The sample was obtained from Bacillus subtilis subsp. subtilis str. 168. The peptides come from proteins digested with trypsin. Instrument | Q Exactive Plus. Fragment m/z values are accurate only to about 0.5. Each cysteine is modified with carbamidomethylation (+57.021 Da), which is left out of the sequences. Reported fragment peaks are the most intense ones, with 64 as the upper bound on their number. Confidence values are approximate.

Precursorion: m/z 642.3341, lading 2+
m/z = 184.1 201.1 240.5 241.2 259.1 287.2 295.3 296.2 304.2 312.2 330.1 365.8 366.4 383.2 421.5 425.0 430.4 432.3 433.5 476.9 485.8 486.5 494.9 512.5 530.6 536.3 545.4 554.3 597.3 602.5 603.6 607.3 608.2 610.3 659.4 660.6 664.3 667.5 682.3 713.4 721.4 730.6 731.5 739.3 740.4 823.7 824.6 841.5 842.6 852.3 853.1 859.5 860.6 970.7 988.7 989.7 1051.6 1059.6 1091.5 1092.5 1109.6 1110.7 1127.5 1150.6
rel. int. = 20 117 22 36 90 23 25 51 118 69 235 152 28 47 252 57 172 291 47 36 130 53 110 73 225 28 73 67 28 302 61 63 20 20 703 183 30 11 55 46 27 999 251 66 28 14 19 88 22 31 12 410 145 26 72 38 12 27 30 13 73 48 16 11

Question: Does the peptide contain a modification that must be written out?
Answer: Yes. To be listed: cyclisation to pyroglutamate on the N-terminus.

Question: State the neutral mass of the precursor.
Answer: Mass (neutral) 1282.654 Da, computed as (m/z − 1.00728) × 2.

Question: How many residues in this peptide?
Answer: A total of 12 residues.

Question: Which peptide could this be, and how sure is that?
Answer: [-17.0265]-QIAEEAGGIKER
Certainty: almost certain

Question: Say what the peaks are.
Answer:
| m/z | ion |
|---|---|
| 287.2 | y2-NH3 |
| 296.2 | b3 |
| 304.2 | y2 |
| 330.1 | y6++ |
| 365.8 | y7++ |
| 421.5 | y8-H2O++ |
| 430.4 | y8++ |
| 432.3 | y3 |
| 485.8 | y9-H2O++ |
| 494.9 | y9++ |
| 530.6 | y10++ |
| 536.3 | b5-H2O |
| 545.4 | y4 |
| 554.3 | b5 |
| 602.5 | y5 |
| 603.6 | y5 M+1 |
| 607.3 | b6-H2O |
| 608.2 | b6-H2O M+1 |
| 659.4 | y6 |
| 660.6 | y6 M+1 |
| 664.3 | b7-H2O |
| 682.3 | b7 |
| 713.4 | y7-NH3 |
| 721.4 | b8-H2O |
| 730.6 | y7 |
| 731.5 | y7 M+1 |
| 739.3 | b8 |
| 740.4 | b8 M+1 |
| 841.5 | y8-H2O |
| 859.5 | y8 |
| 860.6 | y8 M+1 |
| 970.7 | y9-H2O |
| 1059.6 | y10 |
| 1091.5 | b11-H2O |
| 1109.6 | b11 |
| 1110.7 | b11 M+1 |